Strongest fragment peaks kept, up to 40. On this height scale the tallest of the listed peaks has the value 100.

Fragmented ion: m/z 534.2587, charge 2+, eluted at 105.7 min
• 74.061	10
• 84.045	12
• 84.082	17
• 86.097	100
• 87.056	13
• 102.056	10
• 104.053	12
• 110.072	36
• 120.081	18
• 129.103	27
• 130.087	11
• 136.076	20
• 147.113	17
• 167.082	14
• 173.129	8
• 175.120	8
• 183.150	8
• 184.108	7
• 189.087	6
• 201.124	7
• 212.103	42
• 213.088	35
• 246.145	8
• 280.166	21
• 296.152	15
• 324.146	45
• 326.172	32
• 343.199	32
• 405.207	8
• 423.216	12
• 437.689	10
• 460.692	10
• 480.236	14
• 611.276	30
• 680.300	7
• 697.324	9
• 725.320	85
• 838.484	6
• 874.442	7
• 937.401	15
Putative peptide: HWVGMNPNL (secure, 99%)
Modified residues: none; Elemental formula: C48H70N14O12S; Intensity explained: 62%; Backbone bonds with an ion: 6 of 8; Organism: Mus musculus; Measured neutral mass: 1066.503 Da
Peak assignments:
  246.145 y2
  343.199 y3
  324.146 b2
  423.216 b3
  480.236 b4
  611.276 b5
  725.320 b6
  326.172 y3-NH3
  405.207 b3-H2O
  296.152 a2
  697.324 a6
  184.108 NP-CO internal
  212.103 NP internal
  86.097 L/I immonium
  87.056 N immonium
  104.053 M immonium
  110.072 H immonium

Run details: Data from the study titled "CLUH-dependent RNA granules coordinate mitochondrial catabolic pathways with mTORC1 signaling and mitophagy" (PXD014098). The sample was obtained from Mus musculus. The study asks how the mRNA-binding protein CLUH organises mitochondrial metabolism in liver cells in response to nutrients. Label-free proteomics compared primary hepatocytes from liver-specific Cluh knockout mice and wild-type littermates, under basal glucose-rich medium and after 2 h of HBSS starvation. Recorded for this sample: material: primary hepatocytes; genotype: liver-specific Cluh knockout. The protease here was trypsin. Acquisition details: instrument Q Exactive, fragmentation HCD.